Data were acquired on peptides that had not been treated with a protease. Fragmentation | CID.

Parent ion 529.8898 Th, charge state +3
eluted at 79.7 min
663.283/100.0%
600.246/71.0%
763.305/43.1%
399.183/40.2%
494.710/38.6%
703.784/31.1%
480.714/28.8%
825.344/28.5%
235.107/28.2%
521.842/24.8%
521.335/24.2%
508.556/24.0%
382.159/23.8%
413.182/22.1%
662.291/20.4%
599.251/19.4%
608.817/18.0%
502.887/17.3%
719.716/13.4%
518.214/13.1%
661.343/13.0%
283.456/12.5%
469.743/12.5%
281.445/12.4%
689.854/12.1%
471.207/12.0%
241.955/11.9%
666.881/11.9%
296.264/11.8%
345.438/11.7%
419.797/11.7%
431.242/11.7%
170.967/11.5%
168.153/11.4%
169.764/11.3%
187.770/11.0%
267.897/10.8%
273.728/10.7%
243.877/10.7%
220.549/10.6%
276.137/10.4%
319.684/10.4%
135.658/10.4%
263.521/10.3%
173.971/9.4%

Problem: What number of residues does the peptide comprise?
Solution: Length: 11 residues.

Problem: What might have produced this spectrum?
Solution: {"DFQRDYYDRM[Oxidation]Y": "confident, 99%"}

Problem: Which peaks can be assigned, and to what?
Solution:
y_4 600.246
y_5 763.305
y_5^2 382.159
y_8^2 599.251
y_9^2 663.283
b_5 662.291
b_6 825.344
b_6^2 413.182
b_7^2 494.710
b_10^2 703.784
a_2 235.107
precursor-64^3 508.556

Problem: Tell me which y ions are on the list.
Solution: y4, y5, y8 and y9.

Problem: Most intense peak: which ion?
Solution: You are looking at y_9^2 at m/z 663.283, which corresponds to the last 9 residues (QRDYYDRMY), charge 2+.

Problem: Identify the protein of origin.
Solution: Heterogeneous nuclear ribonucleoproteins C1/C2 (HNRNPC, P07910), residues 127 to 137.

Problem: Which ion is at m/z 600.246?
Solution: m/z 600.246 = y_4; the last 4 residues (DRMY), charge 1+.